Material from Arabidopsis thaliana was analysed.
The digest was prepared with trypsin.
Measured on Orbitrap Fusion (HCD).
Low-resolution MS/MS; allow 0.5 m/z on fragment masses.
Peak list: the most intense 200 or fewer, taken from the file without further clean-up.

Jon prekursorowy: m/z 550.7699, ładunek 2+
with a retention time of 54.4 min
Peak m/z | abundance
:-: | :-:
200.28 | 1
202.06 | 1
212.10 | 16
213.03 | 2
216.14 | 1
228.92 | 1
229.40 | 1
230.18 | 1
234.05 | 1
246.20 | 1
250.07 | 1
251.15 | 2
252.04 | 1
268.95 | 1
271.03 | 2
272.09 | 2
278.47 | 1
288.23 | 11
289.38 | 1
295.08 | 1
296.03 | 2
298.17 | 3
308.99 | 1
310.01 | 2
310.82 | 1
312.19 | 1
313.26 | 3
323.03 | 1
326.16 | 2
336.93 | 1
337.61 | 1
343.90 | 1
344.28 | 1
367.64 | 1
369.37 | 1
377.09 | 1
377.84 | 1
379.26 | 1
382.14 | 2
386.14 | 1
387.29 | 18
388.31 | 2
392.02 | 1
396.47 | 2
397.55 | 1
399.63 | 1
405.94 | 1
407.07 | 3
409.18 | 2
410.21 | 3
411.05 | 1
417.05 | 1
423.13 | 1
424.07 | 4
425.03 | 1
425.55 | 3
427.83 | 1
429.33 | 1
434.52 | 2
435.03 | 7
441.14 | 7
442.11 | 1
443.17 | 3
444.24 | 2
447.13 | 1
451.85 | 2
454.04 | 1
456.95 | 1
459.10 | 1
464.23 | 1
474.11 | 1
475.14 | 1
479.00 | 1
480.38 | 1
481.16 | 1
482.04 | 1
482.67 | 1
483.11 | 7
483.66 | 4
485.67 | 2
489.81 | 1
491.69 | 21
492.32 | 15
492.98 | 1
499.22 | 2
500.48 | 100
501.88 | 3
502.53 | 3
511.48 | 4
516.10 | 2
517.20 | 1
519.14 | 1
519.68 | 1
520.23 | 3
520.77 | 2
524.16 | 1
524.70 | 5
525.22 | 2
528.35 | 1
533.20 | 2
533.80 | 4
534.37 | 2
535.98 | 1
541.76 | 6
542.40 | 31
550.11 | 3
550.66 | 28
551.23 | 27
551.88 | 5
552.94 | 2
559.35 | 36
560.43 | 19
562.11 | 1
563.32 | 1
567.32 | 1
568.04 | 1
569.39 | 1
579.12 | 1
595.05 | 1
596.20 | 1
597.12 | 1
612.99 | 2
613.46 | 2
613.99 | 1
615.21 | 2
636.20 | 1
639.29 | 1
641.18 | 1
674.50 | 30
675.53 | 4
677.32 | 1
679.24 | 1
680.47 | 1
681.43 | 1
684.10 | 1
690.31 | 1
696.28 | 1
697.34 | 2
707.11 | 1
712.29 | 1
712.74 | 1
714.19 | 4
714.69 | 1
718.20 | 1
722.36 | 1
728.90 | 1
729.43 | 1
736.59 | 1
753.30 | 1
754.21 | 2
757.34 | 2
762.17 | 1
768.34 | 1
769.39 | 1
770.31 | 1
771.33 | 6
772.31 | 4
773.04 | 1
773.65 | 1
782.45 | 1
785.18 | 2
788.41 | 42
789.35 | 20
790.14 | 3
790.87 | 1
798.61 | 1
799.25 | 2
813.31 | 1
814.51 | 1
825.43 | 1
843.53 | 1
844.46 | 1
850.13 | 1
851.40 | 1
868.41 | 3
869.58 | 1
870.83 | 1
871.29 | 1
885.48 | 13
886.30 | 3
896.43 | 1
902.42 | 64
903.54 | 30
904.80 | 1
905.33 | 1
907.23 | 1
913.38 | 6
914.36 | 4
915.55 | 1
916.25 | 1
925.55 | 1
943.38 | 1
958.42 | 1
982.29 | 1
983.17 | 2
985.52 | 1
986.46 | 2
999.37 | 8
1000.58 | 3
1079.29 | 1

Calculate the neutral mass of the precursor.
1099.525 Da, the result of (m/z minus 1.00728) times 2.

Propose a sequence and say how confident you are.
TPNNDGDVIR
Certainty: 99%

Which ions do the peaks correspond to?
288.23 y2, 313.26 b3, 387.29 y3, 388.31 y3+i, 410.21 b4-NH3, 500.48 y9^2, 525.22 b5-NH3, 541.76 precursor-H2O^2, 559.35 y5, 674.50 y6, 675.53 y6+i, 714.19 b7, 771.33 y7-NH3, 772.31 y7-NH3+i, 788.41 y7, 789.35 y7+i, 885.48 y8-NH3, 886.30 y8-NH3+i, 902.42 y8, 903.54 y8+i, 999.37 y9